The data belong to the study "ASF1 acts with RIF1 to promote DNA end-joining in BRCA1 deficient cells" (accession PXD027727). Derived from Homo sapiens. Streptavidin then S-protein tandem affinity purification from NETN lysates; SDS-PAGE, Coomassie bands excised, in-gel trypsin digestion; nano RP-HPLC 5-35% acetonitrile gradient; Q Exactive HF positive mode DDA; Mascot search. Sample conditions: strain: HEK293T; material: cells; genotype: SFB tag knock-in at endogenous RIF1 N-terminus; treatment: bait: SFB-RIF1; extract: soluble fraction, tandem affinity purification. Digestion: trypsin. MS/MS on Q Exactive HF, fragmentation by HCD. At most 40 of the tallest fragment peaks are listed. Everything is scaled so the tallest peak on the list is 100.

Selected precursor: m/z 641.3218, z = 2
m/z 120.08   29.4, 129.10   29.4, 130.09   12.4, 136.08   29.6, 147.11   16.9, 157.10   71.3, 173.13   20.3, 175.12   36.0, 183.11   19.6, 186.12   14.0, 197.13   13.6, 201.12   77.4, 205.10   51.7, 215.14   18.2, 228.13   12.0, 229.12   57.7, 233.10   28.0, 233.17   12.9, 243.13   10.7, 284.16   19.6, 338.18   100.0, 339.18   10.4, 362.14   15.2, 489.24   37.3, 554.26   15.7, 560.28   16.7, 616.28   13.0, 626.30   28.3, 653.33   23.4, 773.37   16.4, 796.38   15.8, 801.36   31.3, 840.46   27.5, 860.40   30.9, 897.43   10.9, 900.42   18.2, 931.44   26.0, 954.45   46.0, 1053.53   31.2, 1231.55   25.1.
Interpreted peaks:
- y1 +R, 175.12
- y2 +Y, 338.18
- y4 +TD, 554.26
- y5 +V, 653.33
- y6 +E(+14.02), 796.38
- y7 +T, 897.43
- y8 +G, 954.45
- y9 +V, 1053.53
- b2 +VE, 229.12
- a2, 201.12
- immonium Y, 136.08
Leading candidate: VEVGTE(+14.02)VTDYR - high
Modifications: methylation on E6 | Chemical formula: C55H88N14O21 | Error: +3.3 ppm | Share of listed intensity explained: 40% | Bond coverage: 8 of 10 | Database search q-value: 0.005 | From protein: Acetyl-CoA carboxylase 1 (ACACA, Q13085) | Precursor neutral mass: 1280.629 Da